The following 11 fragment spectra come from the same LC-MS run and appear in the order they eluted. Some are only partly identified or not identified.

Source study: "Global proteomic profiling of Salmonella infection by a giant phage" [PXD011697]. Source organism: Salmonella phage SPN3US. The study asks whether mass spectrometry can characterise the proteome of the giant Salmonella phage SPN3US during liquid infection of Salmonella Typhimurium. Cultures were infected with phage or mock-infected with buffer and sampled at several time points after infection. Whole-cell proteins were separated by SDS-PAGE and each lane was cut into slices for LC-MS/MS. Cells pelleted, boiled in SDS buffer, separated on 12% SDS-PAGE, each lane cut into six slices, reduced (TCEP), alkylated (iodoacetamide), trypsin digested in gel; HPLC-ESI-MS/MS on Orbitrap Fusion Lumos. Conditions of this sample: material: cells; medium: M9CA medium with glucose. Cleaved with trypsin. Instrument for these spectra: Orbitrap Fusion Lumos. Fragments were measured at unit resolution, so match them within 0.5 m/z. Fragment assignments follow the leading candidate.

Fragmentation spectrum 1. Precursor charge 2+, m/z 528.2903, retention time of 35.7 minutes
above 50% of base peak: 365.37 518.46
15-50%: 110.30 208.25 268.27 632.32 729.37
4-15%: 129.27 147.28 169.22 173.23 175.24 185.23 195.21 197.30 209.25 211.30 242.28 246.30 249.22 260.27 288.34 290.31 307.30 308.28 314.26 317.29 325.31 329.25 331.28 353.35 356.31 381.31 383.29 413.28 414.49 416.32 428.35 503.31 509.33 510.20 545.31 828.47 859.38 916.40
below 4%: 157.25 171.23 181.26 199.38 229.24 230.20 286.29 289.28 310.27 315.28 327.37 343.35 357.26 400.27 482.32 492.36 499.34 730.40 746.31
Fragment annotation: y1+ at 175.24; y2+ at 246.30; y3+ at 317.29; y4+ at 416.32; y5+ at 545.31; y6+ at 632.32; y7+ at 729.37; y7++ at 365.37; y8+ at 828.47; b3+ at 325.31; b5+ at 509.33; y1-H2O+ at 157.25; y2-NH3+ at 229.24; b2-H2O+ at 208.25; b3-H2O+ at 307.30; b3-NH3+ at 308.28; b5-NH3+ at 492.36; p-H2O++ at 518.46; y7+ M+1 at 730.40
Matches:
1. QPVPSEVAAR with an M+2 precursor (confidence 99%)

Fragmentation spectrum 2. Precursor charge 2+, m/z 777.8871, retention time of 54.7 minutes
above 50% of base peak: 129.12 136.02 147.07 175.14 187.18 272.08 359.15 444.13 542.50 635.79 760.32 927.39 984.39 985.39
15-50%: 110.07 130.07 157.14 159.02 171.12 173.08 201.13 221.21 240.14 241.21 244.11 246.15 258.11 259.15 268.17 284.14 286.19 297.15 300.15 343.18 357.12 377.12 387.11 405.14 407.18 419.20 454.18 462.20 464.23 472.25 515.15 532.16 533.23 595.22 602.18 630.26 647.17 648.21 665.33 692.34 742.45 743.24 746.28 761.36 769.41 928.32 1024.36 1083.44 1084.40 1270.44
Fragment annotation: y1+ at 175.14; y3+ at 419.20; y7+ at 927.39; y7++ at 464.23; y8+ at 984.39; y9+ at 1083.44; y9++ at 542.50; b2+ at 173.08; b3+ at 286.19; b4+ at 343.18; b5+ at 472.25; y1-H2O+ at 157.14; y4-H2O+ at 595.22; b3-H2O+ at 268.17; b5-H2O+ at 454.18; a3+ at 258.11; y7+ M+1 at 928.32
Matches:
1. ATLGEVGNAEH(+57.02)MLR (confidence 70%)

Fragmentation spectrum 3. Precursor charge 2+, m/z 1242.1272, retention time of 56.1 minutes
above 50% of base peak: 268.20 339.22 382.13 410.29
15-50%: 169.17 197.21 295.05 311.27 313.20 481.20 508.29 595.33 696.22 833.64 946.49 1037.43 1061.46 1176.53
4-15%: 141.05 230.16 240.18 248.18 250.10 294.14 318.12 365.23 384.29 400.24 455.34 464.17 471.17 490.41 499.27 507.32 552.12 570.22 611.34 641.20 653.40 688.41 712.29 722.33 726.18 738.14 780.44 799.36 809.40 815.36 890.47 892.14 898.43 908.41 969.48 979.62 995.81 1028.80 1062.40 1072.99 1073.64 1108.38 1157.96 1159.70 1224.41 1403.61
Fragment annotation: y2+ at 248.18; y4+ at 508.29; y5+ at 595.33; y6+ at 696.22; y8+ at 946.49; y9+ at 1061.46; y10+ at 1176.53; y13+ at 1403.61; y21++ at 1072.99; b2+ at 169.17; b3+ at 268.20; b4+ at 339.22; b5+ at 410.29; b6+ at 507.32; b8+ at 722.33; b9+ at 809.40; b10+ at 908.41; b11+ at 979.62; y2-H2O+ at 230.16; y7-H2O+ at 815.36; b3-H2O+ at 250.10; b10-H2O+ at 890.47; a2+ at 141.05; a3+ at 240.18; a4+ at 311.27; y20++ or b22++ at 1037.43; y9+ M+1 at 1062.40
Matches:
1. APVAAPSQSVATGAVN(+0.98)DIHTSPYTK (confidence 98%)

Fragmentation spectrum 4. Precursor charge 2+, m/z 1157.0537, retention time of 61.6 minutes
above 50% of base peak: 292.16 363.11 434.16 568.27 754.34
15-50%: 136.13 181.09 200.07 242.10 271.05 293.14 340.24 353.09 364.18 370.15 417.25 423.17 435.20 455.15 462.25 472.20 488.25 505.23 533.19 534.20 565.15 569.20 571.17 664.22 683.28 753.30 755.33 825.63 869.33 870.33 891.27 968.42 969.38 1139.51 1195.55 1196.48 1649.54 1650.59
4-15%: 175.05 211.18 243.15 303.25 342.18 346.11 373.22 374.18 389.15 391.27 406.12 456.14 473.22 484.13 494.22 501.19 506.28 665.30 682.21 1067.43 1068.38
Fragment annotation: y1+ at 175.05; y2+ at 303.25; y3+ at 374.18; y5+ at 568.27; y6+ at 683.28; y7+ at 754.34; y8+ at 869.33; y9+ at 968.42; y10+ at 1067.43; y12+ at 1195.55; y16++ at 825.63; b2+ at 292.16; b3+ at 363.11; b4+ at 434.16; b5+ at 533.19; b6+ at 664.22; y4-NH3+ at 494.22; b3-NH3+ at 346.11; b4-NH3+ at 417.25; a4+ at 406.12; a5+ at 505.23; b3+ M+1 at 364.18; b4+ M+1 at 435.20; y5+ M+1 at 569.20; y7+ M+1 at 755.33; y8+ M+1 at 870.33; y9+ M+1 at 969.38; y12+ M+1 at 1196.48
Matches:
1. YQAAVMPLEDGAVVDAN(+0.98)GHAQR (confidence 95%)

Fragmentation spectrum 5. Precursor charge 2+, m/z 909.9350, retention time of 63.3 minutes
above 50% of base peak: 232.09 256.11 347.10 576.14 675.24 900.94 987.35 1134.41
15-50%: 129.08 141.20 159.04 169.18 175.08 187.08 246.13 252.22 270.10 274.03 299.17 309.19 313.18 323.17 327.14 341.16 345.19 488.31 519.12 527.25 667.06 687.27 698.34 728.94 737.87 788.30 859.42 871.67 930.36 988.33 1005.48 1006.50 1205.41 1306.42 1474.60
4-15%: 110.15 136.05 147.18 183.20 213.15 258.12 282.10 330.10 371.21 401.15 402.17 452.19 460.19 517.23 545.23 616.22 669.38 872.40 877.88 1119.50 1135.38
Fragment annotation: y1+ at 175.08; y2+ at 232.09; y3+ at 347.10; y5+ at 519.12; y6+ at 576.14; y7+ at 675.24; y8+ at 788.30; y9+ at 859.42; y10+ at 930.36; y11+ at 987.35; y12+ at 1134.41; y13+ at 1205.41; y14+ at 1306.42; y16+ at 1474.60; y16++ at 737.87; b2+ at 187.08; b3+ at 274.03; b4+ at 345.19; y3-NH3+ at 330.10; y16-H2O++ at 728.94; b3-H2O+ at 256.11; b4-H2O+ at 327.14; a2+ at 159.04; a3+ at 246.13; p-H2O++ at 900.94; y11+ M+1 at 988.33; y12+ M+1 at 1135.38
Matches:
1. GESAPATAFGAAIVGGDN(+0.98)GR (confidence 99%)

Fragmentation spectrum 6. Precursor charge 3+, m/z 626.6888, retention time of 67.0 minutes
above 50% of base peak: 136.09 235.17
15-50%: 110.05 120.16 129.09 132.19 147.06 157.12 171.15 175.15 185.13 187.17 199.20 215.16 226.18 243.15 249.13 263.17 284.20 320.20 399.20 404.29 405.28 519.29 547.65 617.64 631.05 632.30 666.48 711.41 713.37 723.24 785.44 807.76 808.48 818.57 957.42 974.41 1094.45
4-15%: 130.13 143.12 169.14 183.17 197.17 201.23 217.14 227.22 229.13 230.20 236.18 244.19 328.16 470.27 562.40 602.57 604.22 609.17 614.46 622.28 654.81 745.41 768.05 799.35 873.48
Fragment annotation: y1+ at 147.06; y3+ at 404.29; y4+ at 519.29; y5+ at 632.30; y6+ at 745.41; y7+ at 873.48; y8+ at 974.41; y10++ at 602.57; y11++ at 631.05; y12++ at 666.48; y13++ at 723.24; b2+ at 263.17; b3+ at 320.20; y1-H2O+ at 129.09; a2+ at 235.17; y5-H2O+ or b12-H2O++ at 614.46; imm Y at 136.09
Matches:
1. YVGLLAGTQTQLLDTRK with an M+1 precursor (confidence 99%)

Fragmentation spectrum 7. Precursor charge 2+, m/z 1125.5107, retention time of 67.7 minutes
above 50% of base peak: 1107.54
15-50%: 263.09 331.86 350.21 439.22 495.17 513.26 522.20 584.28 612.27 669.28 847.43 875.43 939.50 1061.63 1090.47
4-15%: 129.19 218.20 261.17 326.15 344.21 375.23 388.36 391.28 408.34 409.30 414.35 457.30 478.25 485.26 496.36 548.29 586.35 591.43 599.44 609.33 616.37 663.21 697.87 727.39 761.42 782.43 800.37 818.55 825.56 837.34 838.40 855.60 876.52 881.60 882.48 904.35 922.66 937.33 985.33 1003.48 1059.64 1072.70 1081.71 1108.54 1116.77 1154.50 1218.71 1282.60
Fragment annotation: y2+ at 218.20; y7+ at 825.56; y8+ at 882.48; y9+ at 939.50; y11+ at 1154.50; y12+ at 1282.60; b2+ at 263.09; b3+ at 350.21; b4+ at 513.26; b5+ at 612.27; b6+ at 727.39; y1-H2O+ at 129.19; b4-H2O+ at 495.17; b7-H2O+ at 837.34; a4+ at 485.26; a5+ at 584.28; p-H2O++ at 1116.77; b4-H2O+ M+1 at 496.36
Matches:
1. M(+15.99)DSYVDQLQSQGGSMIM(+31.99)LAK (confidence 60%)
2. M(+15.99)DSYVDQLQSQGGSM(+31.99)IMLAK (confidence 30%)
The peaks do not settle the modification site.

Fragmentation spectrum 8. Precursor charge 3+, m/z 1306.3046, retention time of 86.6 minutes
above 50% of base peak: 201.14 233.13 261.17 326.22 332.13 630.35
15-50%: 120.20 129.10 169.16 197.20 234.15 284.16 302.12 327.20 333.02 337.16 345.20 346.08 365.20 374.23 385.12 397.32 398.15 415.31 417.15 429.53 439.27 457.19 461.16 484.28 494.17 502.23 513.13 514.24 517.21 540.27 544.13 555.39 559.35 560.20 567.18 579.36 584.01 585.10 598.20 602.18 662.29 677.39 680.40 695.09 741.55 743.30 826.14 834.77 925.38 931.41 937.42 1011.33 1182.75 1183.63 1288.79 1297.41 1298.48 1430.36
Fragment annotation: y3+ at 374.23; y4+ at 502.23; y5+ at 559.35; y6+ at 630.35; y7+ at 743.30; y26++ at 1430.36; b2+ at 261.17; b3+ at 332.13; b4+ at 461.16; b6+ at 677.39; y1-H2O+ at 129.10; y4-H2O+ at 484.28; a2+ at 233.13; a9+ at 931.41; imm F at 120.20
Matches:
1. FLAETDQGPVPVEITEVEDDHVVVDGN(+0.98)HMLAGQNLK (confidence 65%)
2. FLAETDQGPVPVEITEVEDDHVVVDGNHMLAGQNLK with an M+1 precursor (confidence 5%)
A deamidated peptide is hard to tell from a heavier isotope of the unmodified one.

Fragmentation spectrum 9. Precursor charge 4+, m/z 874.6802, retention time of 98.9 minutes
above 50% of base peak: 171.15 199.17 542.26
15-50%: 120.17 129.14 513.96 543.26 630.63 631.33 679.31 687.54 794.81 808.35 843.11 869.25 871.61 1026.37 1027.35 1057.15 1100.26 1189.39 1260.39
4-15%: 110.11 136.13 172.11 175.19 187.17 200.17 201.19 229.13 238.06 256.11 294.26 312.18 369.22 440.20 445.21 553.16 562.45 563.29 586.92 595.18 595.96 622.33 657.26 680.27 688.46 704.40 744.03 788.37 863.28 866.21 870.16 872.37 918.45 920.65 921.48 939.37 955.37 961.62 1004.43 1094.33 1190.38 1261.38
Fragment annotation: y1+ at 175.19; y5+ at 445.21; y6+ at 542.26; y7+ at 679.31; y8+ at 808.35; y9+ at 939.37; y10+ at 1026.37; y10++ at 513.96; y11+ at 1189.39; y11++ at 595.18; y12+ at 1260.39; y13++ at 687.54; y14++ at 744.03; y16++ at 843.11; y16+++ at 562.45; y17++ at 871.61; y24+++ at 869.25; b2+ at 199.17; y2-NH3+ at 229.13; a2+ at 171.15; imm H at 110.11; imm F at 120.17; imm Y at 136.13; y6+ M+1 at 543.26; y7+ M+1 at 680.27; y10+ M+1 at 1027.35; y11+ M+1 at 1190.38; y12+ M+1 at 1261.38
Matches:
1. VVEGTQFEC(+57.02)LKDTFVGPTLIAYSMEHPGAAAR with an M+1 precursor (confidence 55%)
2. VVEGTQ(+0.98)FEC(+57.02)LKDTFVGPTLIAYSMEHPGAAAR (confidence 20%)
A deamidated peptide is hard to tell from a heavier isotope of the unmodified one.

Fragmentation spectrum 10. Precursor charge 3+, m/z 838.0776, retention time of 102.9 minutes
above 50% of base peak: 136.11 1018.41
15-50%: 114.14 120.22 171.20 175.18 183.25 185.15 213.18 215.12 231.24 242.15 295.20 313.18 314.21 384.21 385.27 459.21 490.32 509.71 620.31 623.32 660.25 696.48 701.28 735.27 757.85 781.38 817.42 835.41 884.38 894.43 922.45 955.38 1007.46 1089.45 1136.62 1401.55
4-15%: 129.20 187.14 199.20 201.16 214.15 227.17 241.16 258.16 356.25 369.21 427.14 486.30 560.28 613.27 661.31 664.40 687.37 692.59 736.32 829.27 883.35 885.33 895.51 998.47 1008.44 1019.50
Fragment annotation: y1+ at 175.18; y4+ at 620.31; y5+ at 735.27; y7+ at 1018.41; y7++ at 509.71; y8+ at 1089.45; y11+ at 1401.55; y11++ at 701.28; y12++ at 757.85; b2+ at 258.16; b7+ at 835.41; b8+ at 998.47; b7-H2O+ at 817.42; imm Y at 136.11; y7+ M+1 at 1019.50
Matches:
1. QEYTSLLYIPSQAPWDLW(+31.99)NR (confidence 85%)

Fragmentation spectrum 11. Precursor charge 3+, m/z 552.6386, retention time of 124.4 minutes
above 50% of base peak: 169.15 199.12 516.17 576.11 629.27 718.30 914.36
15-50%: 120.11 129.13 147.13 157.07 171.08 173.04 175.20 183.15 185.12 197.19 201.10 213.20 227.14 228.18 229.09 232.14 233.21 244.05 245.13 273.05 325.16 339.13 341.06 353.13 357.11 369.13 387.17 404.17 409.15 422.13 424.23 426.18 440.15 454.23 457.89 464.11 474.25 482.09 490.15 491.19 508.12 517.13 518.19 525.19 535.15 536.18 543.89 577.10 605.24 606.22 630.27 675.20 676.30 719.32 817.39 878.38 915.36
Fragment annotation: y1+ at 175.20; y4+ at 490.15; y5+ at 605.24; y6+ at 718.30; y7+ at 817.39; y7++ at 409.15; y8+ at 914.36; y8++ at 457.89; b2+ at 273.05; b3+ at 387.17; b4+ at 516.17; b5+ at 629.27; y1-H2O+ at 157.07; b3-H2O+ at 369.13; a2+ at 245.13; imm F at 120.11; b4+ M+1 at 517.13; y5+ M+1 at 606.22; b5+ M+1 at 630.27; y6+ M+1 at 719.32; y8+ M+1 at 915.36
Matches:
1. (+26.02)-FVNELLPVIDSLDR (confidence 85%)